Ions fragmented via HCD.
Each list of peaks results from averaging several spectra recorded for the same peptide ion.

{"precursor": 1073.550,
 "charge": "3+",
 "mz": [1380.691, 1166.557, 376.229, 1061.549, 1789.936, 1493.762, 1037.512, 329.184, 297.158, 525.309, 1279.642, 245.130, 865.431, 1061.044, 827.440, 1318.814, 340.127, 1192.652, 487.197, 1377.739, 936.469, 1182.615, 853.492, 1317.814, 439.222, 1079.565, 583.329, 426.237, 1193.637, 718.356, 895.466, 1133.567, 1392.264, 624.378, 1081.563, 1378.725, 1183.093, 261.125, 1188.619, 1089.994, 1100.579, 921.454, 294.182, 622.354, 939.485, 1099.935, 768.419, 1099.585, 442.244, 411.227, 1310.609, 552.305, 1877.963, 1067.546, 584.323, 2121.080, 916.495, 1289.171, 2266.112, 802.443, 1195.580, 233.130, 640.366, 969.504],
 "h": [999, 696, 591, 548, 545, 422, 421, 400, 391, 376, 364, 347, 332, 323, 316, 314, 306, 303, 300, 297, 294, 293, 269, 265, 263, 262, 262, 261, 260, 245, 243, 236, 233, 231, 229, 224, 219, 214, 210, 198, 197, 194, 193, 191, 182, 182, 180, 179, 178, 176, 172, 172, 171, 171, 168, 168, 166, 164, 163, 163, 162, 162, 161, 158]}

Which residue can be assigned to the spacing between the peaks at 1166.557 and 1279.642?
Between the peaks lies a gap of 113.085, matching leucine or isoleucine (L/I), for which the residue mass is 113.084.

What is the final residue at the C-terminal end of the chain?
That is lysine (K).

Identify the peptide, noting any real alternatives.
  TNIPTV[+15.9949]NVVGSPFSPAQITIETAFFEASHK - secure

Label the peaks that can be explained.
* 442.244 = y(4)
* 718.356 = y(6)
* 865.431 = y(7)
* 936.469 = y(8)
* 1037.512 = y(9)
* 1166.557 = y(10)
* 1279.642 = y(11)
* 1380.691 = y(12)
* 1493.762 = y(13)
* 1789.936 = y(16)
* 895.466 = y(16)++
* 2121.080 = y(19)
* 1061.044 = y(19)++
* 1182.615 = y(22)++
* 1289.171 = y(24)++
* 329.184 = b(3)
* 426.237 = b(4)
* 1081.563 = b(11)-NH3
* 1067.546 = p-H2O+++
* 297.158 = internal PAQ
* 624.378 = internal PAQITI
* 1061.549 = y(19)++ 13C

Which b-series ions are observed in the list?
b3 and b4.

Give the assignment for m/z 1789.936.
m/z 1789.936: y(16), the last 16 residues (PAQITIETAFFEASHK), charge 1+.

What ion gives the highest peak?
The ion at m/z 1380.691 is y(12), corresponding to the last 12 residues (TIETAFFEASHK), charge 1+.

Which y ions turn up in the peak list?
y4, y6, y7, y8, y9, y10, y11, y12, y13, y16, y19, y22 and y24.